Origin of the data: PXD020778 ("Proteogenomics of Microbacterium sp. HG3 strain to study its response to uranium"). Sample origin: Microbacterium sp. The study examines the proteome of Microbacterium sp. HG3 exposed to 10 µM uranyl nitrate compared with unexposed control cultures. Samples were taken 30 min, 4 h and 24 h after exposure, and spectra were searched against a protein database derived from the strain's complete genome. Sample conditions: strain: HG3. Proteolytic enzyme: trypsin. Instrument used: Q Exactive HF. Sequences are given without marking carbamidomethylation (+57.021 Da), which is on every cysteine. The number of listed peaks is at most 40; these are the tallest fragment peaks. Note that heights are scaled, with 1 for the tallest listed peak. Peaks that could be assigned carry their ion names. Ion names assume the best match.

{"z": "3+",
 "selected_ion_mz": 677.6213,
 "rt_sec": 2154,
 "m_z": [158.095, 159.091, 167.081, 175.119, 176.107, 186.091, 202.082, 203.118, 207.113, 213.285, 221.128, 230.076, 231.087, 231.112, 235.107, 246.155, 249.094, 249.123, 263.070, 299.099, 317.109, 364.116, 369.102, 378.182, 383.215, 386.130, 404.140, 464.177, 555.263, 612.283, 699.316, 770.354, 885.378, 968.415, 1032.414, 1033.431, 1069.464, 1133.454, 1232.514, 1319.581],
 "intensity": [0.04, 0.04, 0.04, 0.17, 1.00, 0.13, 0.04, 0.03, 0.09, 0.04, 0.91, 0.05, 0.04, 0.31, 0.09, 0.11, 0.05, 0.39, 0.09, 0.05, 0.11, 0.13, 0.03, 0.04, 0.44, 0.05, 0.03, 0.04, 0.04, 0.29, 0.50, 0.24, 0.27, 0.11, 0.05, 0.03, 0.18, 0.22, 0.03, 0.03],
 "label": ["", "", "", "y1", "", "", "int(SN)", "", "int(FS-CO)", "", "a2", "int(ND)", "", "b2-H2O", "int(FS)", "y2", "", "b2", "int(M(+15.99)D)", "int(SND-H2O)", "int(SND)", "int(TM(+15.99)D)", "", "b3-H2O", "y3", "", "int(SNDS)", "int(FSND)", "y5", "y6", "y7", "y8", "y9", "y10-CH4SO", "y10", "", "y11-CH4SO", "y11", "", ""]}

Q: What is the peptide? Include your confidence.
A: FTFSNDSVTM(+15.99)DASGGDHAR
How sure: almost certain
Alternative assignments: none found

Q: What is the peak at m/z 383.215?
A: The annotation at m/z 383.215 is y3, which stands for the last 3 residues (HAR), charge 1+.

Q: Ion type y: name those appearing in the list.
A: y1, y2, y3, y5, y6, y7, y8, y9, y10 and y11.

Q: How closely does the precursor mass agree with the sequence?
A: Theoretical m/z = 677.6218, thus error = -0.7 ppm.

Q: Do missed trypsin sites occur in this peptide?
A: The peptide contains none.